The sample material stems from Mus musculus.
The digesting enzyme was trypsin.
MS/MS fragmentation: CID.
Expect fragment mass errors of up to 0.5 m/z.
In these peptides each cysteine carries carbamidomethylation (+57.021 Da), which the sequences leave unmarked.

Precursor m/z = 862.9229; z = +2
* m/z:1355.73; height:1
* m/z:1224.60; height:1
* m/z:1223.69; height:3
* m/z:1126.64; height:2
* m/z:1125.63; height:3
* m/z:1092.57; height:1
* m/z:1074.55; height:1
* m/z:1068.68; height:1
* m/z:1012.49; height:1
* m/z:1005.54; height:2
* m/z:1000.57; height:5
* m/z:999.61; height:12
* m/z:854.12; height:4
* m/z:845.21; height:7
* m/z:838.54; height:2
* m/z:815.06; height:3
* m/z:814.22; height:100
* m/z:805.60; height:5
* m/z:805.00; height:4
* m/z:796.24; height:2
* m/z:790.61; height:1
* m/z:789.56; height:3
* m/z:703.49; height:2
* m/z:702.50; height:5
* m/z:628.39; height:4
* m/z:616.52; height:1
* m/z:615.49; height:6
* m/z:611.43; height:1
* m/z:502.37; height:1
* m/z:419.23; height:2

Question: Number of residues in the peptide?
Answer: It contains 16 residues.

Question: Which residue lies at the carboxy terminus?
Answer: Arginine, i.e. R.

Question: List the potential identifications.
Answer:
1. PGFSLGS[Phospho]PLSSPVFPR [near certain, 99%]

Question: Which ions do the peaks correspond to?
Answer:
502.37,b5
615.49,y5
616.52,y5 isotope
628.39,b7-H3PO4
702.50,y6
703.49,y6 isotope
789.56,y7
790.61,y7 isotope
814.22,prec-H3PO4^2
838.54,b9-H3PO4
854.12,prec-H2O^2
999.61,y9
1000.57,y9 isotope
1005.54,b10-H2O
1068.68,y10-H3PO4
1092.57,b11-H2O
1125.63,y11-H3PO4
1126.64,y11-H3PO4 isotope
1223.69,y11
1224.60,y11 isotope
1355.73,b14-H3PO4

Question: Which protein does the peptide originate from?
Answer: Desmin (Des, P31001), residues 22 to 37.

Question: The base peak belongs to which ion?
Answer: m/z 814.22, ion prec-H3PO4^2, the whole peptide after loss of phosphoric acid.

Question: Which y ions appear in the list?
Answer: y5, y6, y7, y9 and y11.